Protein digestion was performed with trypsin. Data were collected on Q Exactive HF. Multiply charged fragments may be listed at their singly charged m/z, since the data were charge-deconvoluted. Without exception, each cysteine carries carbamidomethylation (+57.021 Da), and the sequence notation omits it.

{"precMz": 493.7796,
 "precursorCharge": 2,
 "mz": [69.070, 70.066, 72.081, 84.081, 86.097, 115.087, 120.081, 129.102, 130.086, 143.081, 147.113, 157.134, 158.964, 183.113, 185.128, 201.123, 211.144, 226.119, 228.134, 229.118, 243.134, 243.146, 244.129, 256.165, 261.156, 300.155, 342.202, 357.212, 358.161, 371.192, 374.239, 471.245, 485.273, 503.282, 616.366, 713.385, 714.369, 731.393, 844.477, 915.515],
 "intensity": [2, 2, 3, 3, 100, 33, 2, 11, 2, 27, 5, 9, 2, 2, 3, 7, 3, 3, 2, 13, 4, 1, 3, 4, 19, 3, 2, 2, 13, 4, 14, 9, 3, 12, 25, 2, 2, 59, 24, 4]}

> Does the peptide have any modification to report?
No, there is none to report.

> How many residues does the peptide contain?
The peptide is 9 residues long.

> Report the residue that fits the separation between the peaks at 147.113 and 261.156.
Gap: 114.043 | Match: asparagine (N) | Residue mass: 114.043

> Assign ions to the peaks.
imm. L/I at 86.10, y6 at 731.39, a2 at 115.09, b2 at 143.08, y5 at 616.37, y7 at 844.48, y2 at 261.16, y3 at 374.24, internal-ID at 229.12, internal-DLE at 358.16, y4 at 503.28, y1-18 at 129.10, internal-IDLE at 471.25, internal-AI-28 at 157.13, internal-ID-28 at 201.12, y1 at 147.11, internal-LE at 243.13, y8 at 915.52, b3 at 256.17, b4 at 371.19, internal-AID at 300.16, y2-17 at 244.13, imm. K-17 at 84.08, y4-18 at 485.27, internal-AI at 185.13, internal-IDL at 342.20, y6-17 at 714.37, y1-17 at 130.09, y3-17 at 357.21, internal-LN at 228.13, y6-18 at 713.39, y2-18 at 243.15

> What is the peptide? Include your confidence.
{"AAIDLELNK": 0.99}

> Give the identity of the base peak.
The signal at m/z 86.097 corresponds to imm. L/I, namely the immonium ion of leucine or isoleucine.

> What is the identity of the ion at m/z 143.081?
What appears at m/z 143.081 is b2, namely the first 2 residues (AA), charge 1+.

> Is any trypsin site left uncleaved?
No, none.

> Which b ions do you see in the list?
b2, b3 and b4.